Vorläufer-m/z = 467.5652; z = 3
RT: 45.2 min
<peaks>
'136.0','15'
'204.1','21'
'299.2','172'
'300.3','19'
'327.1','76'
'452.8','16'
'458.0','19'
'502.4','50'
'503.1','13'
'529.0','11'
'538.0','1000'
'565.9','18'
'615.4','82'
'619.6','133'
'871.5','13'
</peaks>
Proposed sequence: YYAGWADKIEGK [0.90]
Modified residues: none; Chemical formula: C66H93N15O19; Theoretical neutral mass: 1399.6772 Da; Explained intensity: 88%; Backbone bonds with an ion: 4 of 11; Measured neutral mass: 1399.674 Da; Order not shown by the fragments: G4-E10, G11-K12
Fragment ions:
m/z 538.0: y(10) 2+
m/z 299.2: a(2)
m/z 619.6: y(11) 2+
m/z 327.1: b(2)
m/z 502.4: y(9) 2+
m/z 204.1: y(2)

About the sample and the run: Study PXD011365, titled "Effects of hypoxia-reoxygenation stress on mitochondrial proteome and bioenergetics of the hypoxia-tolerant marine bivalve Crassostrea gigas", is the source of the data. Derived from Magallana gigas. Conditions of this sample: material: gill mitochondria. The proteins underwent trypsin digestion. Fragmentation by CID. Low-resolution MS/MS; allow 0.5 m/z on fragment masses.